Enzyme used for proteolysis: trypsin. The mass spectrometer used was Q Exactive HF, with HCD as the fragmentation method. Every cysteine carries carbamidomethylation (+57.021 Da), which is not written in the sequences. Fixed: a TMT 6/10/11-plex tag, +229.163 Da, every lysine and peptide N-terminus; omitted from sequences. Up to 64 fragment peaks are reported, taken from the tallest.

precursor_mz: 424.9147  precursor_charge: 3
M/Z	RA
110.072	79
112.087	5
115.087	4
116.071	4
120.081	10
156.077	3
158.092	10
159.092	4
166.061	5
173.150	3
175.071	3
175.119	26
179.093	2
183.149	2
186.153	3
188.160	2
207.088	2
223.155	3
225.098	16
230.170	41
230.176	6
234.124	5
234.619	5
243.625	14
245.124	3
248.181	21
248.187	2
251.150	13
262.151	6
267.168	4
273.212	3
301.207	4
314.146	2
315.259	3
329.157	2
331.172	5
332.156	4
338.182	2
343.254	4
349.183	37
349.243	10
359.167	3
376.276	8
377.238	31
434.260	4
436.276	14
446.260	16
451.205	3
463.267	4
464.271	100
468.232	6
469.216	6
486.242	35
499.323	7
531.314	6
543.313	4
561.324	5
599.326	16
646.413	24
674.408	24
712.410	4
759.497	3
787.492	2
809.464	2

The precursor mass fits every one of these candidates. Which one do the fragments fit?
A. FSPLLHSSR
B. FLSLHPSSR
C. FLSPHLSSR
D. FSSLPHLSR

A. In terms of matched b and y ions, the counts are 13 for A, 4 for B, 6 for C and 5 for D.

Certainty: 99%
Annotation: 110.07 [immonium H] | 112.09 [immonium R-NH3] | 120.08 [immonium F] | 158.09 [y1-NH3] | 175.07 [int. SS] | 175.12 [y1] | 207.09 [int. HS-H2O] | 223.16 [int. LH-CO] | 225.10 [int. HS] | 230.17 [intact tag] | 234.62 [y4-H2O++] | 243.63 [y4++] | 245.12 [y2-NH3] | 251.15 [int. LH] | 262.15 [y2] | 331.17 [y3-H2O] | 332.16 [y3-NH3] | 338.18 [int. LHS] | 349.18 [y3] | 349.24 [a1] | 377.24 [b1] | 436.28 [a2] | 446.26 [b2-H2O] | 464.27 [b2] | 468.23 [y4-H2O] | 469.22 [y4-NH3] | 486.24 [y4] | 543.31 [b3-H2O] | 561.32 [b3] | 599.33 [y5] | 646.41 [a4] | 674.41 [b4] | 712.41 [y6] | 759.50 [a5] | 787.49 [b5] | 809.46 [y7]